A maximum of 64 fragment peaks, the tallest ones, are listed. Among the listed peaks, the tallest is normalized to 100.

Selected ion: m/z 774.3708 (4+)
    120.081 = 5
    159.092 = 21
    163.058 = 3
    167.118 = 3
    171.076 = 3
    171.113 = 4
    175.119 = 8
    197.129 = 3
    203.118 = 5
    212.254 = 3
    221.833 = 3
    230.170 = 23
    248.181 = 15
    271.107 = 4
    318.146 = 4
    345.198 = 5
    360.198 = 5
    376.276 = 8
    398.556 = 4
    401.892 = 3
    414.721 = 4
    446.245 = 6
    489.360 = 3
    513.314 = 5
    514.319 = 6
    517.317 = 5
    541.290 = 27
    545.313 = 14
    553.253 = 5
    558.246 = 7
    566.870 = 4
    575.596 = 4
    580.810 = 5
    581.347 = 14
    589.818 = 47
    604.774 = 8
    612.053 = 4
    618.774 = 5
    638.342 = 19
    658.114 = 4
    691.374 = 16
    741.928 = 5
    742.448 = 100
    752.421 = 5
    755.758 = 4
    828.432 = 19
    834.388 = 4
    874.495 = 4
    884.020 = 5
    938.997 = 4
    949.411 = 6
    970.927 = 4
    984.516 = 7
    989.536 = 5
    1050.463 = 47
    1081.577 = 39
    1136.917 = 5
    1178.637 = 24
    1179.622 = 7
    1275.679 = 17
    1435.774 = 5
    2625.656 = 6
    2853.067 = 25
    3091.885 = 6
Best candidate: [TMT6plex]-DTVC[Carbamidomethyl]EDM[Oxidation]TFSTWTPPPGVHSQTLSR - probable
Modifications: a TMT 6/10/11-plex tag on the N-terminus, carbamidomethylation on C4 and oxidation on M7
Molecular formula: C130[13C]4H205N34[15N]O45S2
Monoisotopic mass: 3093.4375 Da
Precursor error: +5.4 ppm
Matched intensity: 46%
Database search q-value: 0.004
Neutral mass: 3093.454 Da
Stretches of unproven order: C4-E5, M7-T13, G17-V18, S20-S24
Peak annotations: y1+ +R 175.119 | y6+ 691.374 | y7+ +H 828.432 | y7++ 414.721 | y9+ +GV 984.516 | y10+ +P 1081.577 | y10++ 541.290 | y11+ +P 1178.637 | y11++ 589.818 | y12+ +P 1275.679 | y12++ 638.342 | b1+ +[TMT6plex]-D 345.198 | b2+ +T 446.245 | b3+ +V 545.313 | b5+ +C[Carbamidomethyl]E 834.388 | b6+ +D 949.411 | y11-H2O++ 580.810 | a3+ 517.317 | immonium F 120.081 | immonium W 159.092 | intact tag 230.170

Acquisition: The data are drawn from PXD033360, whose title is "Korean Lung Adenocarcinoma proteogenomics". The origin of the sample is Homo sapiens. Experimental condition: material: lung tissue; clinical group: never-smoker lung adenocarcinoma without EGFR or ALK alteration; extract: tryptic peptides, high-pH reversed-phase fraction, global proteome; fraction: 5. The digest was prepared with trypsin. Tandem mass spectra were obtained on Q Exactive by means of HCD fragmentation.